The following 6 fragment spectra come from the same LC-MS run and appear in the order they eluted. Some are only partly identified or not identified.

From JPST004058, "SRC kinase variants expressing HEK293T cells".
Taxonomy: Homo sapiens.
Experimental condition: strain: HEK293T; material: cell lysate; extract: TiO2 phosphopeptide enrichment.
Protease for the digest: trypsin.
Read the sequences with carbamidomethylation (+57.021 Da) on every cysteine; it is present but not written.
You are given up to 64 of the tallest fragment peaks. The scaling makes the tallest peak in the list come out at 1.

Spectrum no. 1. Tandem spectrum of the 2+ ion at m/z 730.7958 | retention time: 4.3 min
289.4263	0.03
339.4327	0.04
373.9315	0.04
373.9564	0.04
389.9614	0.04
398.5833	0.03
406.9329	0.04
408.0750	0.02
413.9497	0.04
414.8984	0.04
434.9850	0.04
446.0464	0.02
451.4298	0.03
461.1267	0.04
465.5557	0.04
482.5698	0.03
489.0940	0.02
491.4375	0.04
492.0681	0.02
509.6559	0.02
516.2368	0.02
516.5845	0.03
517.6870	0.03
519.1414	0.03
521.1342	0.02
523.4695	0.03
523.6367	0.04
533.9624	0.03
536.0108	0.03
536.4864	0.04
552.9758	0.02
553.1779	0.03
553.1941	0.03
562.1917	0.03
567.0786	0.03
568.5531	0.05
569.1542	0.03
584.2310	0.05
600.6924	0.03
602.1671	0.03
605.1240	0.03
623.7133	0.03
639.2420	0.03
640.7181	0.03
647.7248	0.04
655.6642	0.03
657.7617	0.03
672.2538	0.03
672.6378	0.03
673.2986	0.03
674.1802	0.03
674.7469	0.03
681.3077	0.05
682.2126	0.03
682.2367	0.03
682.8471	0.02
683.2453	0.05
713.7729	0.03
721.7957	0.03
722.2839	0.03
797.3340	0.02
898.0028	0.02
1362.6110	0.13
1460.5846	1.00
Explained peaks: 681.3077 -> b6 | 797.3340 -> y7-H3PO4 | 721.7957 -> p-H2O²⁺ | 722.2839 -> p-NH3²⁺ | 1460.5846 -> p
Match: HRNSADYS(ph)SESK
Match confidence: 15%
Lower-ranked matches: HRNSADYSSES(ph)K - 15%; HRNSADYSS(ph)ESK - 15%; HRNSADY(ph)SSESK - 10%; other - 45%

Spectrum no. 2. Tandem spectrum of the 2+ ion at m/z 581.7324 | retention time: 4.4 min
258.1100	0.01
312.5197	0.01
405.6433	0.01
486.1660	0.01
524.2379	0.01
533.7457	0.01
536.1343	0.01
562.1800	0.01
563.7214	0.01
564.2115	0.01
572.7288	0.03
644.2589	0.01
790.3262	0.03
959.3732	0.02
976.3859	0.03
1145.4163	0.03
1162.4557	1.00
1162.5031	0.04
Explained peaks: 790.3262 -> y5 | 976.3859 -> y7 | 258.1100 -> b3 | 644.2589 -> b6 | 959.3732 -> y7-NH3 | 486.1660 -> b8-NH3²⁺ | 572.7288 -> p-H2O²⁺ | 1162.4557 -> p
Match: GEADRDTY(ph)R
Match confidence: 70%
Lower-ranked matches: GEADRDT(ph)YR - 15%
Protein match: Small ribosomal subunit protein eS10 (RPS10, P46783)
Location: 120-128

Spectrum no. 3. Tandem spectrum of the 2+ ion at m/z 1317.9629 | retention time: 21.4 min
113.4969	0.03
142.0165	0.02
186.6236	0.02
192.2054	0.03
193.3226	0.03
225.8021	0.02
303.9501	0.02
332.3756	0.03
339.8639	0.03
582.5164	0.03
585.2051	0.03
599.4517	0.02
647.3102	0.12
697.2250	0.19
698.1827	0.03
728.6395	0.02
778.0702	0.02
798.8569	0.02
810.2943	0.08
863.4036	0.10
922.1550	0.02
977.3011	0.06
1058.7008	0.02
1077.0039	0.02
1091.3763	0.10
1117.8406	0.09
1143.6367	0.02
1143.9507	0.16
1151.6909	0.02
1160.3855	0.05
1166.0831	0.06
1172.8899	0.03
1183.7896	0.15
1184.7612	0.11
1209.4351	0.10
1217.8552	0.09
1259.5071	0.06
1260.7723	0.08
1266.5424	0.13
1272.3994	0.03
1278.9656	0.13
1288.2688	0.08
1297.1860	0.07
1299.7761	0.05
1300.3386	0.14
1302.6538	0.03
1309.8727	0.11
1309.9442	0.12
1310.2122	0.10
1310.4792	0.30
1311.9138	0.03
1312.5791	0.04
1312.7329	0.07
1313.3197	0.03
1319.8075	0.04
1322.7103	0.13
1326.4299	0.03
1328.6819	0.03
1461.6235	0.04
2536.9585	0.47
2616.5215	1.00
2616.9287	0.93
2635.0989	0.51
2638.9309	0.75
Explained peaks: 863.4036 -> y8 | 697.2250 -> b5 | 810.2943 -> b6 | 977.3011 -> b7 | 1310.4792 -> y12-NH3
Match: ERDS(ph)ELS(ph)DTDSGCCLGQSESDK
Match confidence: 30%
Lower-ranked matches: ERDS(ph)ELSDTDSGCCLGQSES(ph)DK - 10%; ERDS(ph)ELSDTDS(ph)GCCLGQSESDK - 10%; ERDS(ph)ELSDTDSGCCLGQS(ph)ESDK - 5%; other - 45%

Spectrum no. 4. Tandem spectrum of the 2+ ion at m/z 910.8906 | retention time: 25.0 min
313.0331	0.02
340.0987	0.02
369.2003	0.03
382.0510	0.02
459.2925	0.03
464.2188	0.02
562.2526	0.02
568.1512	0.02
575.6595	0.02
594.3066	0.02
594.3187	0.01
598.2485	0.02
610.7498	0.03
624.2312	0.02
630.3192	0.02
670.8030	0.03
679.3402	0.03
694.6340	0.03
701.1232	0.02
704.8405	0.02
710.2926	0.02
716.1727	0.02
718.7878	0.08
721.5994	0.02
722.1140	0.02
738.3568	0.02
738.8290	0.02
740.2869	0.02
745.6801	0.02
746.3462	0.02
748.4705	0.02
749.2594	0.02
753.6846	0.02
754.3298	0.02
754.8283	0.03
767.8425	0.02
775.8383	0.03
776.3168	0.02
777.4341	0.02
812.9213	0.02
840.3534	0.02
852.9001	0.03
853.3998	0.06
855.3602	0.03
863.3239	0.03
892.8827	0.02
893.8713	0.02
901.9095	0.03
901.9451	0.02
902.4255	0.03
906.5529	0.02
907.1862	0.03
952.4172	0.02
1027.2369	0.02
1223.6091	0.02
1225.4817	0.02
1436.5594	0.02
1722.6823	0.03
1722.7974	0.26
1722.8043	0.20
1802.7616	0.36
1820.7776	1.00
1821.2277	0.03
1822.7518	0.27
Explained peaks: 369.2003 -> y3 | 594.3066 -> y5 | 1225.4817 -> y10 | 1436.5594 -> y12 | 718.7878 -> y12²⁺ | 840.3534 -> y7-H2O | 1820.7776 -> p
Match: EALAPNSLS(ph)PS(ph)PQGHR
Match confidence: 60%
Lower-ranked matches: EALAPNS(ph)LSPS(ph)PQGHR - 25%; other - 15%
Protein match: Phosphatidylinositol 4,5-bisphosphate 5-phosphatase A (INPP5J, Q15735)
Location: 982-997

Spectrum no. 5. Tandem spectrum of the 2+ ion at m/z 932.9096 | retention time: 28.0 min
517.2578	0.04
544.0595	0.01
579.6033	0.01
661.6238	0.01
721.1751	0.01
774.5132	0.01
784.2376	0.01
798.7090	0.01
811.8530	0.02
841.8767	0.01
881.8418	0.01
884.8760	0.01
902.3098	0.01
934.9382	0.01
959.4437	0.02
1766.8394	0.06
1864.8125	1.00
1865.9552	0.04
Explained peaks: 517.2578 -> y4 | 959.4437 -> y8 | 811.8530 -> y14²⁺ | 1864.8125 -> p
Match: IERPGEGS(ph)PMVDNPMR
Match confidence: 60%
Lower-ranked matches: other - 40%

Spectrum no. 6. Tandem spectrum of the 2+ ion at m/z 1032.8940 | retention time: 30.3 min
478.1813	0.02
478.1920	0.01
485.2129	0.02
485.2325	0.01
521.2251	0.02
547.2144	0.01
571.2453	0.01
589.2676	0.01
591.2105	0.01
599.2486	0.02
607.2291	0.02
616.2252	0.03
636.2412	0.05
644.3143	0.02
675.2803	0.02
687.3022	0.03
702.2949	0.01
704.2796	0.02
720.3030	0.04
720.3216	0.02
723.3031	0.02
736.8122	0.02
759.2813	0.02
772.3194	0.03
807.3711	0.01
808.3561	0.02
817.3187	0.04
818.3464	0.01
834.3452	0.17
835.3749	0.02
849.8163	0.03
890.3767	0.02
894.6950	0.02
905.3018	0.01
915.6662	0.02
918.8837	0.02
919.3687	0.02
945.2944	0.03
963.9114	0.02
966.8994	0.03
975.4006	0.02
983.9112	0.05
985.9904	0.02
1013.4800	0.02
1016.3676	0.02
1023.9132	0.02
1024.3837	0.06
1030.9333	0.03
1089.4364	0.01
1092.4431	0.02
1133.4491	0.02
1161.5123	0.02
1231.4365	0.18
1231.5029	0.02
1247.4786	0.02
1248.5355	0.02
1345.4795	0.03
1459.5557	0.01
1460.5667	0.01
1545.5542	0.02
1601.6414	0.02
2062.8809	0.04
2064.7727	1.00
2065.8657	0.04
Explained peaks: 521.2251 -> y4 | 636.2412 -> y5 | 1231.4365 -> y10 | 616.2252 -> y10²⁺ | 1345.4795 -> y11 | 478.1813 -> b4 | 607.2291 -> b5 | 720.3030 -> b6 | 834.3452 -> b7 | 1161.5123 -> b10 | 1248.5355 -> b11 | 1133.4491 -> y10-H3PO4 | 1247.4786 -> y11-H3PO4 | 849.8163 -> y14-NH3²⁺ | 702.2949 -> b6-H2O | 817.3187 -> b7-NH3 | 1231.5029 -> b11-NH3 | 983.9112 -> p-H3PO4²⁺ | 1024.3837 -> p-NH3²⁺ | 2064.7727 -> p
Match: MSMQELNPETST(ph)DCDAR
Match confidence: 55%
Lower-ranked matches: MSMQELNPETS(ph)TDCDAR - 25%; MSMQELNPET(ph)STDCDAR - 10%
Protein match: RecQ-like DNA helicase BLM (BLM, P54132)
Location: 348-364